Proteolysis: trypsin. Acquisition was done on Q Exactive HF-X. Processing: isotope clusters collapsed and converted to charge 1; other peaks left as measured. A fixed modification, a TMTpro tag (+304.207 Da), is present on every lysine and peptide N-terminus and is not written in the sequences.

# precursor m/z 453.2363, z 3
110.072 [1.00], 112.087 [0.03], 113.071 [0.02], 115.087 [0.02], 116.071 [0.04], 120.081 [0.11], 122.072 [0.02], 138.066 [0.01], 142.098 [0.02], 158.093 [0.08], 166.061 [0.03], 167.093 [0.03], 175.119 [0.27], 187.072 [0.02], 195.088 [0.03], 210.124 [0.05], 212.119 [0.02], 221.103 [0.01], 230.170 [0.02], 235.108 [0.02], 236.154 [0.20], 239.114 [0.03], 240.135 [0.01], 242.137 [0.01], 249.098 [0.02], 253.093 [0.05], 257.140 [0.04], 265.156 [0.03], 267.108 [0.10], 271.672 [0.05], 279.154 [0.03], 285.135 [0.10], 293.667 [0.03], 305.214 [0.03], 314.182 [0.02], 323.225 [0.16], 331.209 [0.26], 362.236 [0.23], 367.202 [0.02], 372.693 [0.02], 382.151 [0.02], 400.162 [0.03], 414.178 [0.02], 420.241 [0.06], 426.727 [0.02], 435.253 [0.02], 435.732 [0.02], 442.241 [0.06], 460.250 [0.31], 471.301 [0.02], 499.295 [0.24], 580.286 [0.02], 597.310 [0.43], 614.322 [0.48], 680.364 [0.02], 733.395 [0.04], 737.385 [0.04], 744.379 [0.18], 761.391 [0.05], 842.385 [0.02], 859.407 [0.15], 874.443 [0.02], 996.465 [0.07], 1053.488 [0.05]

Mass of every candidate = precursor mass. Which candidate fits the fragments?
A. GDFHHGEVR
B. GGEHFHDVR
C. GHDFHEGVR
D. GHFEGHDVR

Option C: GHDFHEGVR. Matched b and y ion counts: 6 for A, 3 for B, 12 for C and 5 for D.

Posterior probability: 99%
Matched peaks:
110.072 → imm(H)
112.087 → imm(R-NH3)
120.081 → imm(F)
158.093 → y1-NH3
175.119 → y1
187.072 → EG internal
239.114 → HE-CO internal
249.098 → HE-H2O internal
253.093 → HD internal
257.140 → FH-CO internal
267.108 → HE internal
285.135 → FH internal
305.214 → tag ion
314.182 → y3-NH3
331.209 → y3
362.236 → b1
372.693 → y6++
400.162 → HDF internal
414.178 → FHE internal
442.241 → y4-H2O
460.250 → y4
471.301 → a2
499.295 → b2
580.286 → y5-NH3
597.310 → y5
614.322 → b3
733.395 → a4
744.379 → y6
761.391 → b4
842.385 → y7-NH3
859.407 → y7
996.465 → y8